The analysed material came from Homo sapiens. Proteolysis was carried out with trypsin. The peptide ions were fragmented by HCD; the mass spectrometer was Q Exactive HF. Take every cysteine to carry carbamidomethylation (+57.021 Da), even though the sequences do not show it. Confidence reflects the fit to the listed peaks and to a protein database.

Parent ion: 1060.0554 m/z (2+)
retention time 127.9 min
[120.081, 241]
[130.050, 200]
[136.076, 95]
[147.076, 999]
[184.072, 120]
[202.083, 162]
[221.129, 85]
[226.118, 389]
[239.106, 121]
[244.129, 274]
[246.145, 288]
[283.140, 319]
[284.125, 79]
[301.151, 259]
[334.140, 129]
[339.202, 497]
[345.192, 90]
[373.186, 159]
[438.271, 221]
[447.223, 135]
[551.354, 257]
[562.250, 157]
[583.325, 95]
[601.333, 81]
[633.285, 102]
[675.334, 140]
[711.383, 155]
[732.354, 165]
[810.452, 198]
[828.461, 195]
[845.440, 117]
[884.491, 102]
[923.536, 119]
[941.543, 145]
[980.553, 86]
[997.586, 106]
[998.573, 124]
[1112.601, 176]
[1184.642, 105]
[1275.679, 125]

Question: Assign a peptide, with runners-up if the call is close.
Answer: {"AATFPLQVLGFEIDAVNSVQ": 0.99}

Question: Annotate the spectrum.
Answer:
120.081  imm(F)
130.050  y1-NH3
147.076  y1
184.072  int. NS-H2O
202.083  int. NS
226.118  b3-H2O
244.129  b3
246.145  y2
283.140  int. VNS-H2O
301.151  int. VNS
334.140  int. GFE
339.202  int. PLQ
373.186  b4-H2O
438.271  int. PLQV
447.223  y4
551.354  int. PLQVL
583.325  b6-H2O
601.333  b6
711.383  b7-H2O
732.354  y7
810.452  b8-H2O
828.461  b8
845.440  y8
923.536  b9-H2O
941.543  b9
980.553  b10-H2O
998.573  b10

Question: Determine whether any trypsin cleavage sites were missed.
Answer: None were missed.

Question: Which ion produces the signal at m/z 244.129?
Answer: The ion observed at m/z 244.129 is b3. It represents the first 3 residues (AAT), charge 1+.

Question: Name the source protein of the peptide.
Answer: Pyridoxal kinase (PDXK, O00764), residues 23 to 42.